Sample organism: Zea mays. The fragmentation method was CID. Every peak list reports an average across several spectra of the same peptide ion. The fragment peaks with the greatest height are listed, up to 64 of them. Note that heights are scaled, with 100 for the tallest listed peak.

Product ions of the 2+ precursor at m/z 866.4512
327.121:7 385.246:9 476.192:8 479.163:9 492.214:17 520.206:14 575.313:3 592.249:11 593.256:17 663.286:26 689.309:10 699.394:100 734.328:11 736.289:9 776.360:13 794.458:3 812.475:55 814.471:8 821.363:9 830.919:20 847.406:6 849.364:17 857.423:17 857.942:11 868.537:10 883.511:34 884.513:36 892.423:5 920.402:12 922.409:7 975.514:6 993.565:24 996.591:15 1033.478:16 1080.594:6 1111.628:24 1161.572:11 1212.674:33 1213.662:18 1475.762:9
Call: AWN[Deamidated]FTDLALPNDLIK, probability 99%
Theoretical neutral mass: 1730.8879 Da | Matched intensity: 69% | Residues whose order the peaks leave open: W2-F4, P10-K15
Peaks accounted for:
327.12  int(PND)
479.16  int(N[Deamidated]FTD)
492.21  a4
520.21  b4
699.39  y6
736.29  b6
794.46  y7-H2O
812.48  y7
821.36  a7
830.92  y14^2+
849.36  b7
857.42  precursor-H2O^2+
883.51  y8
884.51  y8 isotope
920.40  b8
996.59  y9
1033.48  b9
1111.63  y10
1212.67  y11
1213.66  y11 isotope